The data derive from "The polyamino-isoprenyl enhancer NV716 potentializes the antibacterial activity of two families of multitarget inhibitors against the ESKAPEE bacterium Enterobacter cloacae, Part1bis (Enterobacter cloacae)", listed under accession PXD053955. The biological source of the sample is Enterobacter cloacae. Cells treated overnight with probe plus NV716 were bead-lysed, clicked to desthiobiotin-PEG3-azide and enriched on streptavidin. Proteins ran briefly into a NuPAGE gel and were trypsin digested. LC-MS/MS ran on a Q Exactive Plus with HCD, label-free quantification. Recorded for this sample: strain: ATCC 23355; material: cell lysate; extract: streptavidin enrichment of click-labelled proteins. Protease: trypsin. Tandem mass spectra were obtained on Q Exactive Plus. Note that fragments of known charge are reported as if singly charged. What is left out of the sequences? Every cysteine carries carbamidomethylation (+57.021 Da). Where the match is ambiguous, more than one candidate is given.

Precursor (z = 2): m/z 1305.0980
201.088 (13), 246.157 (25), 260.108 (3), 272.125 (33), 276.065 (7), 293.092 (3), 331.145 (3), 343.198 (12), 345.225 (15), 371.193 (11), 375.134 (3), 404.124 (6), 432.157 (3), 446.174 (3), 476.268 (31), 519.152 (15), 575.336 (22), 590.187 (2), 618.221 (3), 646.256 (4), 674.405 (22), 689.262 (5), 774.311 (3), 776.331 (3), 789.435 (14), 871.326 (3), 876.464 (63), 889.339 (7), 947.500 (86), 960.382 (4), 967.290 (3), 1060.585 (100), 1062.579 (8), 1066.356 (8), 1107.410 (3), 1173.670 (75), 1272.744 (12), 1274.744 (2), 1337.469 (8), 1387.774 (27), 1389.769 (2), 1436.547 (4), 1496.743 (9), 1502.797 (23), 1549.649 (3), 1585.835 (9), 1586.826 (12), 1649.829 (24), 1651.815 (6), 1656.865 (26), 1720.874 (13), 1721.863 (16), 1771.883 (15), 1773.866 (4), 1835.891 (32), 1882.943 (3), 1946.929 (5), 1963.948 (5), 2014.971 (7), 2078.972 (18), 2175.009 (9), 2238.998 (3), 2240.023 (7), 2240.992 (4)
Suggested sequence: AEAVCDQDAM[Oxidation]DDVILASDVVMVAR - near certain
Intensity explained: 90%
Cleavages seen: 21 of 23
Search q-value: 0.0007
Precursor neutral mass: 2608.181 Da
Residues whose order the peaks leave open: A1-E2, A23-R24
Assigned peaks:
| m/z | ion |
|---|---|
| 246.157 | y2+ |
| 345.225 | y3+ |
| 476.268 | y4+ |
| 575.336 | y5+ |
| 674.405 | y6+ |
| 789.435 | y7+ |
| 876.464 | y8+ |
| 947.500 | y9+ |
| 1060.585 | y10+ |
| 1173.670 | y11+ |
| 1272.744 | y12+ |
| 1387.774 | y13+ |
| 1502.797 | y14+ |
| 1649.829 | y15+ |
| 1720.874 | y16+ |
| 1835.891 | y17+ |
| 1963.948 | y18+ |
| 2078.972 | y19+ |
| 2238.998 | y20+ |
| 201.088 | b2+ |
| 272.125 | b3+ |
| 371.193 | b4+ |
| 646.256 | b6+ |
| 774.311 | b7+ |
| 889.339 | b8+ |
| 960.382 | b9+ |
| 1107.410 | b10+ |
| 1337.469 | b12+ |
| 1436.547 | b13+ |
| 1585.835 | y15-CH4SO+ |
| 1656.865 | y16-CH4SO+ |
| 1946.929 | y18-NH3+ |
| 2014.971 | y19-CH4SO+ |
| 2175.009 | y20-CH4SO+ |
| 871.326 | b8-H2O+ |
| 343.198 | a4+ |
| 260.108 | int(VC) |
| 276.065 | int(CD) |
| 331.145 | int(AVC) |
| 375.134 | int(VCD) |
| 404.124 | int(CDQ) |
| 446.174 | int(AVCD) |
| 519.152 | int(CDQD) |
| 1586.826 | y15-CH4SO+ M+1 |
| 1721.863 | y16+ M+1 |